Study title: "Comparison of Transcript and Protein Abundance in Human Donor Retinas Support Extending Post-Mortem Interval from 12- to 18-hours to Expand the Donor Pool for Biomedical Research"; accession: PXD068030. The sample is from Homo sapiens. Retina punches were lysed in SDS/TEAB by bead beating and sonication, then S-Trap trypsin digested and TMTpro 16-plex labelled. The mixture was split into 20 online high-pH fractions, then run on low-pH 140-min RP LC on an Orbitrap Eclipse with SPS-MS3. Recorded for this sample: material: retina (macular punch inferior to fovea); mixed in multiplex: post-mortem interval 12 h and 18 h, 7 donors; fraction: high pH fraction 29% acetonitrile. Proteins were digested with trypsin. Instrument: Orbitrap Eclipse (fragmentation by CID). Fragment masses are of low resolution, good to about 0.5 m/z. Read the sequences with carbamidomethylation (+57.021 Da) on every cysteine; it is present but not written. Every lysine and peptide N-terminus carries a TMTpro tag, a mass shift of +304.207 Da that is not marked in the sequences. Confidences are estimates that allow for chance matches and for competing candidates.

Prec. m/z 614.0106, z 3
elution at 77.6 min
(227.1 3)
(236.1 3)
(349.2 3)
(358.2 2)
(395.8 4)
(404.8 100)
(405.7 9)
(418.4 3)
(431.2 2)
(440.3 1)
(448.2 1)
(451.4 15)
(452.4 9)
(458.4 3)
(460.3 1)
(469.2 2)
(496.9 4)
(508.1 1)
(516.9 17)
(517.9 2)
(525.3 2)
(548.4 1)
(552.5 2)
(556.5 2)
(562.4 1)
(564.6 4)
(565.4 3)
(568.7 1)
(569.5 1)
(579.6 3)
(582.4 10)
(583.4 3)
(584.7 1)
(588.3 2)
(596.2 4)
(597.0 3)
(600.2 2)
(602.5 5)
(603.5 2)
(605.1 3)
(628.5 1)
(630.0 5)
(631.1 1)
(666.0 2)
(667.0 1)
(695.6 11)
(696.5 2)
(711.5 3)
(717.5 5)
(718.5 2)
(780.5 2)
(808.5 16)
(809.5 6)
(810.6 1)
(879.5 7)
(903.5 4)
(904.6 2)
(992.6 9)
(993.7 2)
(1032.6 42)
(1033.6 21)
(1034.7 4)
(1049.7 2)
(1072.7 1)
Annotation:
- 451.4: y1
- 582.4: y2
- 711.5: y3
- 808.5: y4
- 404.8: y4^2
- 469.2: y5^2
- 418.4: b1
- 602.5: b3
- 717.5: b4
- 903.5: b5
- 1032.6: b6
- 516.9: b6^2
- 630.0: b8^2
- 695.6: b9^2
- 583.4: y2 M+1
- 603.5: b3 M+1
- 718.5: b4 M+1
- 809.5: y4 M+1
- 904.6: b5 M+1
- 1033.6: b6 M+1
What it could be:
#1 IAIDWEPEMK, almost certain
Elemental formula: C72[13C]14H136N14[15N]4O23S
Bonds covered: 8 of 9
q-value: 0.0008
From protein: Ubiquitin carboxyl-terminal hydrolase 11 (USP11, P51784)
Position in protein: 743-752
Protein's organism: Homo sapiens